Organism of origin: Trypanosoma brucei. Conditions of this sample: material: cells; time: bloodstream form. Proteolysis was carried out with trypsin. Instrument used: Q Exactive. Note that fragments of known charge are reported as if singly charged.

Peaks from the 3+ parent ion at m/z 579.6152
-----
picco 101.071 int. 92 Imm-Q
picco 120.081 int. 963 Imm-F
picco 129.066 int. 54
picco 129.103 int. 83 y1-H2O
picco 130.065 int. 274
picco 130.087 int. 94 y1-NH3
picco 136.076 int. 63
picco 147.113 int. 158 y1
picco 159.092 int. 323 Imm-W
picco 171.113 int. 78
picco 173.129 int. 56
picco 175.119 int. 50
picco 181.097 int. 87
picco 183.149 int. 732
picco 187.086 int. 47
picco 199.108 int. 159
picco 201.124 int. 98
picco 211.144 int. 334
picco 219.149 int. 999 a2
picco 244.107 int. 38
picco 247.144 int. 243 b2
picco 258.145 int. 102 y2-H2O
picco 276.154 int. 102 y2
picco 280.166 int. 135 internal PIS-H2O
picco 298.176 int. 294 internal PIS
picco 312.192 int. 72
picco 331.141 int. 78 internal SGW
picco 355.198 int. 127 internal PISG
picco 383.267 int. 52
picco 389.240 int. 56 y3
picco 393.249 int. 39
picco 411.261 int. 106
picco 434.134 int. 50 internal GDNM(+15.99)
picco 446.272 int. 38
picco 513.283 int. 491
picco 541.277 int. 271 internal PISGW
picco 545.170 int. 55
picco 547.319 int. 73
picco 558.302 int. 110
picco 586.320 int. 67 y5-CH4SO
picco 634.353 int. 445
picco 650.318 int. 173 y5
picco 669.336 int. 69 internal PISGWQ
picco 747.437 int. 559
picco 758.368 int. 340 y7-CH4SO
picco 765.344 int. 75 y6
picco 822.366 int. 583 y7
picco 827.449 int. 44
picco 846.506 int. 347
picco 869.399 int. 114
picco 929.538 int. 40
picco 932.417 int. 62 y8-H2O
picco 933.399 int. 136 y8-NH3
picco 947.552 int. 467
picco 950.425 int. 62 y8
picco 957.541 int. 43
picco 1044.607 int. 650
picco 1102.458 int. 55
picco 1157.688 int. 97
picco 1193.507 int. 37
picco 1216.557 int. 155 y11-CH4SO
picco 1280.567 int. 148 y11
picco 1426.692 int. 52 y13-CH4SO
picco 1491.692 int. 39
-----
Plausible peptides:
1) FVPISGWQGDNM(+15.99)IEK - 0.99
PTMs: oxidation on M12 | Theoretical neutral mass: 1735.8240 Da | Precursor mass error: -0.1 ppm | Intensity explained: 50% | Cleavages seen: 9 of 14 | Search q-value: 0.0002 | Measured neutral mass: 1735.824 Da | Residues whose order the peaks leave open: F1-V2, P3-I4, S5-W7, N11-M12